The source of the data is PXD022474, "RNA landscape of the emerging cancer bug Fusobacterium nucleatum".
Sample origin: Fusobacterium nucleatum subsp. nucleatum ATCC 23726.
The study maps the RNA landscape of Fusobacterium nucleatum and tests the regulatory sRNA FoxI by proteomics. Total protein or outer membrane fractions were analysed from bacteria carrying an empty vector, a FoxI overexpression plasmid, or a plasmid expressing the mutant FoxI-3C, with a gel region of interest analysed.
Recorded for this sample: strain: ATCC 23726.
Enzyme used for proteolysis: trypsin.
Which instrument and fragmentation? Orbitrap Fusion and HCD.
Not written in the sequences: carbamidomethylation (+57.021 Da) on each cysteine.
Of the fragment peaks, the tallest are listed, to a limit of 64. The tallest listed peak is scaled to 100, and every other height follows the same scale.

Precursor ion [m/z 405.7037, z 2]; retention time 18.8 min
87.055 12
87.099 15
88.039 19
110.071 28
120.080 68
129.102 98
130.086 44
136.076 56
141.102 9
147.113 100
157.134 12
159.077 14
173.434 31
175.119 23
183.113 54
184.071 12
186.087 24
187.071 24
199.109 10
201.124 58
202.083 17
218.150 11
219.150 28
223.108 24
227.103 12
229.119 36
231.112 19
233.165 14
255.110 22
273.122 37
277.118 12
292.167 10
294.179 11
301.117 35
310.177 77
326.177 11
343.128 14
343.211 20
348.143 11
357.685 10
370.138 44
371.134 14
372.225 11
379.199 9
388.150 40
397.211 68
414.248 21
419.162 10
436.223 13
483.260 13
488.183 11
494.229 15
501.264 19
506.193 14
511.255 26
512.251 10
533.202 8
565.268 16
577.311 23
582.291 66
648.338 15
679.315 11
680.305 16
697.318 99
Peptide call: LDANSYK, confident, 99%
Modifications: none
Molecular formula: C35H55N9O13
Share of listed intensity explained: 54%
Protein's organism: Fusobacterium nucleatum
Neutral mass: 809.393 Da
Identified fragments: 87.055 immonium N | 88.039 immonium D | 129.102 y1-18 | 130.086 y1-17 | 136.076 immonium Y | 147.113 y1 | 201.124 a2 | 229.119 b2 | 255.110 internal ANS-18 | 273.122 internal ANS | 292.167 y2-18 | 301.117 internal DAN | 310.177 y2 | 379.199 y3-18 | 388.150 internal DANS | 397.211 y3 | 494.229 y4-17 | 511.255 y4 | 565.268 y5-17 | 582.291 y5 | 697.318 y6